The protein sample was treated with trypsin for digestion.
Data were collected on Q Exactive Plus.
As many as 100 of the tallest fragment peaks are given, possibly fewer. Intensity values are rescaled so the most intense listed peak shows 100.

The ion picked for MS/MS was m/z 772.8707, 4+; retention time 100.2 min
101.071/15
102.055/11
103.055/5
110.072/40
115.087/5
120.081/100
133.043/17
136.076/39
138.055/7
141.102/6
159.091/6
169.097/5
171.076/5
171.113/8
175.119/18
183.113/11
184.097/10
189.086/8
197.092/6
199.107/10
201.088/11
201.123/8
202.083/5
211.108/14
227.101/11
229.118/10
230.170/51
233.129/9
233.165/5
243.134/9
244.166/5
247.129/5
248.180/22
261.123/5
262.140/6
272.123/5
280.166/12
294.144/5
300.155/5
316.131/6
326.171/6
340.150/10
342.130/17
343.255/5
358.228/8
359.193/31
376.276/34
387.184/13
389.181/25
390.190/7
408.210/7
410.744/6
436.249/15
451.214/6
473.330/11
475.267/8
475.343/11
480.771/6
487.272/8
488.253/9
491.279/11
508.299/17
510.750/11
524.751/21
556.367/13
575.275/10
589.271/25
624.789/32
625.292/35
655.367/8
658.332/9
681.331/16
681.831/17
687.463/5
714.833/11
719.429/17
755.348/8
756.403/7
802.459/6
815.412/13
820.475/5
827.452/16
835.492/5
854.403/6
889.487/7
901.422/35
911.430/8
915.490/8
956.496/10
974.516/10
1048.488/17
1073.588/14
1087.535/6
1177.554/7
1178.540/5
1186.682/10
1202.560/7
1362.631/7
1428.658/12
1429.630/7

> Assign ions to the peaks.
y1 +R (175.12), y4 +PVH (508.30), y5 +F (655.37), y7 +AT (827.45), y8 +E (956.50), y9 +M (1087.54), y10 +D (1202.56), y12 +PE (1428.66), y12^2 (714.83), b1 +(tmt)-Q (358.23), b2 +E (487.27), b4 +GN (658.33), b6 +DQ (901.42), b7 +F (1048.49), b5-H2O (755.35), int AEA (272.12), int EVA (300.16), int PED (342.13), imm(Q) (101.07), imm(E) (102.06), imm(H) (110.07), imm(F) (120.08), intact tag (230.17)

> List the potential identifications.
(tmt)-QEGNDQFLEVAEAPEDMEATFPVHR
Match confidence: 0.99

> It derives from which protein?
Alpha-1-B glycoprotein (A1BG, A0A8I3MIF9), residues 246 to 270.

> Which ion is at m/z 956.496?
m/z 956.496 represents y8, namely the last 8 residues (EATFPVHR), charge 1+.